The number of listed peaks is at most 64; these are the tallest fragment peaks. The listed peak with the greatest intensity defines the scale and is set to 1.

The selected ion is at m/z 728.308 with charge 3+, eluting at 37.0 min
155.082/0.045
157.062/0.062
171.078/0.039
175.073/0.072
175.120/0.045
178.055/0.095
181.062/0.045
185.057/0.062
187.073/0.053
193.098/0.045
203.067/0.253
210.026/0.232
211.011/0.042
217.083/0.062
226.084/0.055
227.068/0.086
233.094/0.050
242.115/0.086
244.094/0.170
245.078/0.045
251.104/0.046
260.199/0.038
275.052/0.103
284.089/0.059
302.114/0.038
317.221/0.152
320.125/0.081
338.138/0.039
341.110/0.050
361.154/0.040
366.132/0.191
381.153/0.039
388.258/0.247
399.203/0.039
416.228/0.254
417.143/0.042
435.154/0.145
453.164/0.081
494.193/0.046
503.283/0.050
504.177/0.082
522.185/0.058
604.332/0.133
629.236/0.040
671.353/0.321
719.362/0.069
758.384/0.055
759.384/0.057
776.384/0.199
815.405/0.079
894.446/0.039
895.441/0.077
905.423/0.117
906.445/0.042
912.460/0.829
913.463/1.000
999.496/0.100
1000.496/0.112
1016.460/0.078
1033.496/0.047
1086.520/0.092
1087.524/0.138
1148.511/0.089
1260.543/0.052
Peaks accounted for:
260.199 → y(2) +LK
317.221 → y(3) +G
388.258 → y(4) +A
503.283 → y(5) +D
604.332 → y(6) +T
719.362 → y(7) +D
776.384 → y(8) +G
905.423 → y(9) +E
1033.496 → y(10) +Q
1148.511 → y(11) +D
244.094 → b(2) +DQ
1016.460 → y(10)-NH3
226.084 → b(2)-H2O
227.068 → b(2)-NH3
284.089 → b(3)-NH3
341.110 → b(4)-NH3
504.177 → b(5)-NH3
381.153 → internal HQD
Candidates, best first:
#1 DQGGYTM[Oxidation]HQDQEGDTDAGLK with an M+1 precursor - 30%
#2 DQ[Deamidated]GGYTM[Oxidation]HQDQEGDTDAGLK - 30%
#3 DQGGYTM[Oxidation]HQ[Deamidated]DQEGDTDAGLK - 10%
Precursor neutral mass: 2181.902 Da (M+1 peak)

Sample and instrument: Taxonomy: Homo sapiens. The sample: material: postmortem brain; clinical group: progressive supranuclear palsy; treatment: pull-down with T18 anti-misfolded tau antibody. Proteins were cut into peptides with trypsin. Acquisition details: instrument Q Exactive, fragmentation HCD.